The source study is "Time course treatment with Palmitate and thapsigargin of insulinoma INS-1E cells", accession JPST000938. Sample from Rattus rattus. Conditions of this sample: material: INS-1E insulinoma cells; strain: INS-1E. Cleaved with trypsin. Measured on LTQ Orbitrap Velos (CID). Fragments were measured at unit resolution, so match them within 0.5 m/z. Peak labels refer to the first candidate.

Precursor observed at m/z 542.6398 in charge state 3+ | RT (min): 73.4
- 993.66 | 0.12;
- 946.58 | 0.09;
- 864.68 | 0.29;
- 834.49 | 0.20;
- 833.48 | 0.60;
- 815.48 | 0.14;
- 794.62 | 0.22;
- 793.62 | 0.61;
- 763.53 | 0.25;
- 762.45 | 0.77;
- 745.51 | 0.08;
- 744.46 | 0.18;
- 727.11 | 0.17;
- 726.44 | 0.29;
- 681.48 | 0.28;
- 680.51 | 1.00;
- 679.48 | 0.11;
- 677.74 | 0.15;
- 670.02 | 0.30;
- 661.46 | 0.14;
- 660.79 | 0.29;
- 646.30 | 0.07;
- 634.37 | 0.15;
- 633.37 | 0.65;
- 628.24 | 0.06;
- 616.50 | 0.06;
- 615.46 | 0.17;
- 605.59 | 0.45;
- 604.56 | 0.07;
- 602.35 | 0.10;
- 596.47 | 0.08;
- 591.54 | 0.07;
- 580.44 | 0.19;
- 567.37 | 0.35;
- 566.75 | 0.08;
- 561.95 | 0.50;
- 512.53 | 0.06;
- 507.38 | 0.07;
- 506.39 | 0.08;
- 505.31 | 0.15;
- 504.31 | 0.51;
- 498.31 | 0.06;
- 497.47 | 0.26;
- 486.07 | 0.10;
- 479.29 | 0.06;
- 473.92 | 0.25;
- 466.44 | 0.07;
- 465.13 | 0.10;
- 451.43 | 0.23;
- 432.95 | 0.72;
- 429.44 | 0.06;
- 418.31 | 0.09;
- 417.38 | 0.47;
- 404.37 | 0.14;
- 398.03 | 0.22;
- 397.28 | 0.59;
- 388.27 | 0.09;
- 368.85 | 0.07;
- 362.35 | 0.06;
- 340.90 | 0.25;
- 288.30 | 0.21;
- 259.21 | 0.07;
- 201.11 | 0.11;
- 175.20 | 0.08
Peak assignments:
mz,ion
175.20,y1 +R
288.30,y2 +L
504.31,y4 +SE
633.37,y5 +E
762.45,y6 +E
833.48,y7 +A
946.58,y8 +I
473.92,y8^2
404.37,b1 +(+304.21)-V
567.37,b2 +Y
680.51,b3 +I
340.90,b3^2
793.62,b4 +I
864.68,b5 +A
432.95,b5^2
993.66,b6 +E
497.47,b6^2
561.95,b7^2 +E
605.59,b8^2 +S
670.02,b9^2 +E
726.44,b10^2 +L
744.46,y6-H2O
815.48,y7-H2O
596.47,b8-H2O^2
417.38,y3 or y7^2
505.31,y4+i
634.37,y5+i
681.48,b3+i
745.51,y6-H2O+i
763.53,y6+i
794.62,b4+i
834.49,y7+i
Best candidate: (+304.21)-VYIIAEESELR, probability 0.99
Mods: an iTRAQ 8-plex tag on the N-terminus
Chemical formula: C66[13C]7H120N17[15N]O23
Calculated mass: 1624.8979 Da
Bond coverage: 10 of 10
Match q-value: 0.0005
Neutral mass: 1624.898 Da
Residues whose order the peaks leave open: none